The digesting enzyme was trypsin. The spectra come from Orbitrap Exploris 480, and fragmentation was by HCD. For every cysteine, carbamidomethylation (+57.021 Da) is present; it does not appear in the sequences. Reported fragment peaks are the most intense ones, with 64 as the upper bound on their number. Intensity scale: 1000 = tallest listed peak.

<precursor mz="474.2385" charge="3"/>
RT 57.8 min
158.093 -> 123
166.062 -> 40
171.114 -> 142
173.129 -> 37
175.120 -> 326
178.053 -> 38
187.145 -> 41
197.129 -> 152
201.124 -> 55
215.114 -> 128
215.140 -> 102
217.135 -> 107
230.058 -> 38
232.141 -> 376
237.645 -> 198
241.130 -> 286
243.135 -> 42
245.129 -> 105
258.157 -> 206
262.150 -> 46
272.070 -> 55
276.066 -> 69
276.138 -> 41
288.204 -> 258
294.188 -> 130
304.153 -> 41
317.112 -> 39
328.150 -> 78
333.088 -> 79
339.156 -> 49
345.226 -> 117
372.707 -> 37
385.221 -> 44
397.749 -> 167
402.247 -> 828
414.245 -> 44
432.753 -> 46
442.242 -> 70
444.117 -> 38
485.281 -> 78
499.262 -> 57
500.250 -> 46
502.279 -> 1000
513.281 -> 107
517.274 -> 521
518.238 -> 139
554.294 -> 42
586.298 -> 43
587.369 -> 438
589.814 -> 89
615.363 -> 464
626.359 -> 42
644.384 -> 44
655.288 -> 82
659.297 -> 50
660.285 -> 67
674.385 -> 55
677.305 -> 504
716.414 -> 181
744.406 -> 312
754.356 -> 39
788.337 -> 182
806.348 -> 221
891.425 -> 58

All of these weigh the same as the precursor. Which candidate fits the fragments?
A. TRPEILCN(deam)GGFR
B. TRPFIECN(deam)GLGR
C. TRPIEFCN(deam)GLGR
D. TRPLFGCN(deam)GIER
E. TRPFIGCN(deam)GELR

B, TRPFIECN(deam)GLGR. Matching the b and y ions to the spectrum gives 2 for A, 13 for B, 10 for C, 4 for D and 6 for E.

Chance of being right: 99%
Peak annotations:
175.120 y1+
232.141 y2+
345.226 y3+
402.247 y4+
517.274 y5+
677.305 y6+
339.156 y6++
806.348 y7+
258.157 b2+
502.279 b4+
615.363 b5+
744.406 b6+
372.707 b6++
158.093 y1-NH3+
215.114 y2-NH3+
385.221 y4-NH3+
500.250 y5-NH3+
660.285 y6-NH3+
788.337 y7-H2O+
241.130 b2-NH3+
587.369 a5+
716.414 a6+
171.114 internal GL
215.140 internal IE-CO
217.135 internal PF-CO
243.135 internal IE
245.129 internal PF
276.066 internal CN(deam)
333.088 internal CN(deam)G